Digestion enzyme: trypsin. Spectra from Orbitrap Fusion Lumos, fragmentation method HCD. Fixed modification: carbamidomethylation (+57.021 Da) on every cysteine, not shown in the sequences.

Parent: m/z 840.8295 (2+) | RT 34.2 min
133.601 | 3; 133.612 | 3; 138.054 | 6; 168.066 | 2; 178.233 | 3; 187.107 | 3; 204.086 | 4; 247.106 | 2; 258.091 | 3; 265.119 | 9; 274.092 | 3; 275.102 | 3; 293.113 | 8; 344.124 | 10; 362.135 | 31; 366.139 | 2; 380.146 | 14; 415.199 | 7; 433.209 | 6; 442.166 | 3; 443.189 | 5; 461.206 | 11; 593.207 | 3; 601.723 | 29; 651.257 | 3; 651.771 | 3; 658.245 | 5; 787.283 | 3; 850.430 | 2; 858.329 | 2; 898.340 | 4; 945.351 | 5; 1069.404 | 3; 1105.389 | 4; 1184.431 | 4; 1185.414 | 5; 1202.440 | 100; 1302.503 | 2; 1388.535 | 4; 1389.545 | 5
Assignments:
mz,ion
1202.440,y11
362.135,b3-H2O
601.723,y11 2+
380.146,b3
461.206,b4-H2O
265.119,a2
293.113,b2
945.351,y9
1185.414,y11-NH3
1389.545,y13 isotope
658.245,y6
1105.389,y10
1184.431,y11-H2O
1388.535,y13
275.102,b2-H2O
787.283,y7
442.166,y4
258.091,int PC
593.207,y11-NH3 2+
187.107,int SV
651.257,y12 2+
858.329,y8
Top candidate: EYSVPCSAESEHGND (99%)
PTMs: only the fixed ones | Elemental formula: C67H97N19O30S | Mass error: +4.5 ppm | Share of listed intensity explained: 78% | Bonds covered: 9 of 14 | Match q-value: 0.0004 | Measured neutral mass: 1679.644 Da | Order not shown by the fragments: E1-Y2, S10-E11, H12-D15